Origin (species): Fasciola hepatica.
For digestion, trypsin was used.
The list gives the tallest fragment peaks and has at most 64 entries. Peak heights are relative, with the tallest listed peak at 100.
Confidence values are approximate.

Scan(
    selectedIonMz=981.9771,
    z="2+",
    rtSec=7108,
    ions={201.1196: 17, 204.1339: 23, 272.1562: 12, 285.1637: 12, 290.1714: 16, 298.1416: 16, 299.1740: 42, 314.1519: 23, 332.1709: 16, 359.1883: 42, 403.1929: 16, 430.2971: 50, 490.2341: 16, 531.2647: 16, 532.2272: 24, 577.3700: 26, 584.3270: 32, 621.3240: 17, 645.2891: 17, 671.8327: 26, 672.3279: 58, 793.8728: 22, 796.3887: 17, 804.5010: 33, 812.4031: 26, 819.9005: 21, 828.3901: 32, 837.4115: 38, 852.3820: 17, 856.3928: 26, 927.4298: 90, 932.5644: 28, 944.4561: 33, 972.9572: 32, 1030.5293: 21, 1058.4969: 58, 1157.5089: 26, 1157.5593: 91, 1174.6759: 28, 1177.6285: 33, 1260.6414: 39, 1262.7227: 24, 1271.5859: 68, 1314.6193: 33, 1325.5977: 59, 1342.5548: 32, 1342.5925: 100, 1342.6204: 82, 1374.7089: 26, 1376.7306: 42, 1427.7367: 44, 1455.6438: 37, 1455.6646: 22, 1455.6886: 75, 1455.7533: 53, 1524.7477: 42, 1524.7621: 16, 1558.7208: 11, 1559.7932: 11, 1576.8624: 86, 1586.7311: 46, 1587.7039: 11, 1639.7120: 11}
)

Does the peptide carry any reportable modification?
No modifications to list.

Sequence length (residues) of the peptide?
It contains 18 residues.

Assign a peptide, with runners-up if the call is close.
1. ALRENNNDMVNAIMSLTG - very strong

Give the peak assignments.
b10 (1157.5593); b8 (927.4298); b12 (1342.6204); b13 (1455.6886); b11 (1271.5859); b12-NH3 (1325.5977); b14 (1586.7311); internal NAI (299.1740); y4-H2O (359.1883); a12 (1314.6193); b17^2+ (944.4561); b15-H2O^2+ (828.3901); precursor-H2O^2+ (972.9572); b7 (812.4031); b14^2+ (793.8728); y6 (621.3240); y5-H2O (490.2341); y3 (290.1714); y3-H2O (272.1562)

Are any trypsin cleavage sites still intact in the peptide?
1 in total, after R3.

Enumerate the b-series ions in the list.
b7, b8, b10, b11, b12, b13, b14 and b17.